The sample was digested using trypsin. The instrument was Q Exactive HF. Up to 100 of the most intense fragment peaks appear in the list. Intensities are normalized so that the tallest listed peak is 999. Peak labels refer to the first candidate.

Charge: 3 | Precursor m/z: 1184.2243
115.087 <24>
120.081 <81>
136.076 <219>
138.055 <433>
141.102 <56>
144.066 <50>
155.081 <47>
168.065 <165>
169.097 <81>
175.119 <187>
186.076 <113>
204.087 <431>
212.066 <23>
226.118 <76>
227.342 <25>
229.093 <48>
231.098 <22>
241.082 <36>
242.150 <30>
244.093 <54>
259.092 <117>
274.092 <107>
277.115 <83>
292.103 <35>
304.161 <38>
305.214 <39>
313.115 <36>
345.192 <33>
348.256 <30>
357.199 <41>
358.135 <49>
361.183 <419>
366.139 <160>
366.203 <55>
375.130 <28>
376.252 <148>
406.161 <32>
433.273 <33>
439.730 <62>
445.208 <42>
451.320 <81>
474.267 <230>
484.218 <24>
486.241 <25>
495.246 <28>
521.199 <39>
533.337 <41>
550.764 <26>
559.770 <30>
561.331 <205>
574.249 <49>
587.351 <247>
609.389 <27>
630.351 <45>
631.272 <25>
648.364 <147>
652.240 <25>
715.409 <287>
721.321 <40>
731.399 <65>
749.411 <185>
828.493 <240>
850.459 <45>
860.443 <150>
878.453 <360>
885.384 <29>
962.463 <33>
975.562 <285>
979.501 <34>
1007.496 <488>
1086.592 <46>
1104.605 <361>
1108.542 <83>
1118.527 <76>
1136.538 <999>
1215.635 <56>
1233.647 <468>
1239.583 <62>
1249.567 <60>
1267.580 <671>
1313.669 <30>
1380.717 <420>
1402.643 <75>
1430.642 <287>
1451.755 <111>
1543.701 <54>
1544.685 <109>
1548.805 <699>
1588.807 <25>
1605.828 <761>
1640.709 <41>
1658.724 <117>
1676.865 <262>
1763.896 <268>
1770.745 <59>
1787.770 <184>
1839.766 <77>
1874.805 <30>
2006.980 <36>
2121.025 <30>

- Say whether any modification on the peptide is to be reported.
  Yes - a TMTpro tag on the N-terminus.

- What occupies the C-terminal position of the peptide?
  The residue is arginine (R).

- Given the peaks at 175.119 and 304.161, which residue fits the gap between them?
  The gap amounts to 129.042; the matching residue is glutamate (E) at residue mass 129.043.

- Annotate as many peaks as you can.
  immonium F	120.08
immonium Y	136.08
internal PA-28	141.10
internal GP	155.08
internal PA	169.10
y1	175.12
internal AGP	226.12
internal NN	229.09
internal TE	231.10
internal EE-18	241.08
internal LQ	242.15
internal NE	244.09
internal EE	259.09
y2	304.16
tag ion	305.21
a1	348.26
internal NNE	358.14
y3	361.18
b1	376.25
internal FEE	406.16
b2	433.27
internal PAFE	445.21
y4	474.27
internal YNNE	521.20
a3	533.34
b3	561.33
internal PAFEE	574.25
y5	587.35
b4-18	630.35
b4	648.36
y6	715.41
internal PAFEEF	721.32
b5-18	731.40
b5	749.41
y7	828.49
a6	850.46
b6-18	860.44
b6	878.45
y8	975.56
a7	979.50
b7	1007.50
y9-18	1086.59
y9	1104.61
a8	1108.54
b8-18	1118.53
b8	1136.54
y10-18	1215.64
y10	1233.65
a9	1239.58
b9-18	1249.57
b9	1267.58
y11	1380.72
a10	1402.64
b10	1430.64
y12	1451.76
b11	1544.69
y13	1548.81
y14-17	1588.81
y14	1605.83
b12-18	1640.71
b12	1658.72
y15	1676.87
y16	1763.90
b13-17	1770.75
b13	1787.77
b14	1874.81
y18	2006.98
y19	2121.03

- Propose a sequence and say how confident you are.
  (tmtpro)-AGQSTEEEMYNNESAGPAFEEFLQLLGER
Assignment confidence: 99%